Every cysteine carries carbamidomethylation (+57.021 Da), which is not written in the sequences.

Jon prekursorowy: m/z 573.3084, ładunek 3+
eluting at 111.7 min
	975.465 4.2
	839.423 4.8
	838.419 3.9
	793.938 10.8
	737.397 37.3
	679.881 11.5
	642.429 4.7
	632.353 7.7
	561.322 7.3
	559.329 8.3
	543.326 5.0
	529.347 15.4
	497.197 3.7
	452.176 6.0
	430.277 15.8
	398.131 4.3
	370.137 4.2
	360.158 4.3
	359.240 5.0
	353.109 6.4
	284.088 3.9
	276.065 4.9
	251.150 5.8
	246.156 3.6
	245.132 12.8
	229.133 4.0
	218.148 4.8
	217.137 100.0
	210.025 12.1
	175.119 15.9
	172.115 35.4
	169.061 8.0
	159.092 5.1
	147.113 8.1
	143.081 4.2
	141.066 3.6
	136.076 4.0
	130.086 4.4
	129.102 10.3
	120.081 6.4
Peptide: MIDCIGRETLVAIAR (99%)
Elemental formula: C72H128N22O22S2; Monoisotopic mass: 1716.9015 Da; Precursor error: +1.1 ppm; Explained intensity: 59%; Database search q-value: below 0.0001; Species: Leishmania tarentolae; Precursor neutral mass: 1716.903 Da
Peak labels: 217.137 [a2]; 737.397 [y13²⁺]; 175.119 [y1]; 430.277 [y4]; 529.347 [y5]; 245.132 [b2]; 679.881 [y12²⁺]; 793.938 [y14²⁺]; 543.326 [y10²⁺]; 359.240 [y3]; 276.065 [int(DC)]; 642.429 [y6]; 360.158 [b3]; 229.133 [y2-NH3]; 246.156 [y2]

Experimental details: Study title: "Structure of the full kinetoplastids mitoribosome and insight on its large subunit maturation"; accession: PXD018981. Organisms in this study: Leishmania tarentolae and Trypanosoma cruzi cruzi. Digest: trypsin. The mass spectrometer used was Q Exactive, with HCD as the fragmentation method.